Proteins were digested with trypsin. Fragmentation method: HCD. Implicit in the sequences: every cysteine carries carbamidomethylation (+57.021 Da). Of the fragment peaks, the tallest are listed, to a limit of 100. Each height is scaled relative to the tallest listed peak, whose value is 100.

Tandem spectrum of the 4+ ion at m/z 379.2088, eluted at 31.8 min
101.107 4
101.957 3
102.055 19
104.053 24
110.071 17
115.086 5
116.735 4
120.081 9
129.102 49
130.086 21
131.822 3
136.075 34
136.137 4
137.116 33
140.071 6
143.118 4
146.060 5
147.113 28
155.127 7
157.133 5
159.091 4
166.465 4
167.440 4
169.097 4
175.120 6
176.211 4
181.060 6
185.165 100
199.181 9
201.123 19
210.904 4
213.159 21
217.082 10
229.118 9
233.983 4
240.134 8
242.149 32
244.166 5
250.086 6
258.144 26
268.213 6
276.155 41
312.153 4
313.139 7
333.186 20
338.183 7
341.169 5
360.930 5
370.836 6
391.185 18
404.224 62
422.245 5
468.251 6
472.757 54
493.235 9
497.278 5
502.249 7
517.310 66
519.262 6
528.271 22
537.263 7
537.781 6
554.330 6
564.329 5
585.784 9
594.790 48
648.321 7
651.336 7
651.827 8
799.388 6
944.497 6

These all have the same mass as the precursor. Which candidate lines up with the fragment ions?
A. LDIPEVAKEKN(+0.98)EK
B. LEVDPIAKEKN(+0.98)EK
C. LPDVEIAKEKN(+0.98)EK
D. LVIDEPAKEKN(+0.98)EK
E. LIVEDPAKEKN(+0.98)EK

(D)

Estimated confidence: 99%
Fragment matches: [(101.11, "Imm-K"), (102.06, "Imm-E"), (129.10, "y1-H2O"), (130.09, "y1-NH3"), (147.11, "y1"), (185.17, "a2"), (213.16, "b2"), (258.14, "y2-H2O"), (276.16, "y2"), (391.19, "y3"), (472.76, "y8^2+"), (502.25, "y4-NH3"), (528.27, "y9-H2O^2+"), (554.33, "PAKEK internal"), (585.78, "y10-H2O^2+"), (594.79, "y10^2+"), (648.32, "y5"), (651.34, "y11^2+"), (944.50, "y8")]